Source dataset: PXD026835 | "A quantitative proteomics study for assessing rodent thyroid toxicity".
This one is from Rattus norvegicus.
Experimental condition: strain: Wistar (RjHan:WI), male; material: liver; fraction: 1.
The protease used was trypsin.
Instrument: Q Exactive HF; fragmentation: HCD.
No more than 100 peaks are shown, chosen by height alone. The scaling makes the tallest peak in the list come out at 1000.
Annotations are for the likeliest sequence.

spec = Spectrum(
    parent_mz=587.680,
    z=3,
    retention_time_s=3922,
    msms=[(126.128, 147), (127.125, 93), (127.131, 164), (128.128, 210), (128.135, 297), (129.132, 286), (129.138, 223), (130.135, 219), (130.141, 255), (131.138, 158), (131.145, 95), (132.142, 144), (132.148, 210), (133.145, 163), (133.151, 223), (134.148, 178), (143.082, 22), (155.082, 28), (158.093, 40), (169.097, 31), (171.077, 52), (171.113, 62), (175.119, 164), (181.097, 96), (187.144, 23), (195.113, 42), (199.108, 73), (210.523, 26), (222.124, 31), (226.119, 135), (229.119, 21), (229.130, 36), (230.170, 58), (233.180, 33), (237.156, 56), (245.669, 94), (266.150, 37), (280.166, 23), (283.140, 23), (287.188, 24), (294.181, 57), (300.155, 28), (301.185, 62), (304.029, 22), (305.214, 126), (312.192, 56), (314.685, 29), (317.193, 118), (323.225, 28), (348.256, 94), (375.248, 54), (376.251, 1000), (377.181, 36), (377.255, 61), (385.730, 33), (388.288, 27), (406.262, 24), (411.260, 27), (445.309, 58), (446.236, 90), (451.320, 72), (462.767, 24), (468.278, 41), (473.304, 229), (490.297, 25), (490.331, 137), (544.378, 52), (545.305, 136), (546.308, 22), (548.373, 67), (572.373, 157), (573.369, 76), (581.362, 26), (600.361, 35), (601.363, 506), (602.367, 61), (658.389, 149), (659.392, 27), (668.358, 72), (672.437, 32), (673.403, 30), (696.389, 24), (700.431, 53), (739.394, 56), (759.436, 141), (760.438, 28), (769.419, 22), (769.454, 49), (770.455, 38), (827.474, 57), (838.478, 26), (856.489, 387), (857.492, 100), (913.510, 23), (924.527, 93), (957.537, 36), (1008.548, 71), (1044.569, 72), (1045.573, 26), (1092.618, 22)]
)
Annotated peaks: 175.12 = y1 +R; 673.40 = y6; 385.73 = y7^2 +P; 827.47 = y8 +G; 924.53 = y9 +P; 462.77 = y9^2; 1092.62 = y11 +PA; 473.30 = b2 +(tmtpro)-PA; 572.37 = b3 +V; 158.09 = y1-NH3; 445.31 = a2; 544.38 = a3; 305.21 = whole tag; 126.13 = tag reporter; 127.13 = tag reporter; 127.13 = tag reporter; 128.13 = tag reporter; 128.14 = tag reporter; 129.13 = tag reporter; 129.14 = tag reporter; 130.14 = tag reporter; 130.14 = tag reporter; 131.14 = tag reporter; 131.15 = tag reporter; 132.14 = tag reporter; 132.15 = tag reporter; 133.15 = tag reporter; 133.15 = tag reporter; 134.15 = tag reporter
Top hit: (tmtpro)-PAVPPAPGPGQVTLR
P(correct): 90%
Calculated mass: 1760.0269 Da
Intensity explained: 43%
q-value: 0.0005
Protein: Synaptic vesicle membrane protein VAT-1 homolog (Vat1, Q3MIE4)
Protein positions: 79-93
Protein's organism: Rattus norvegicus
Neutral mass: 1760.018 Da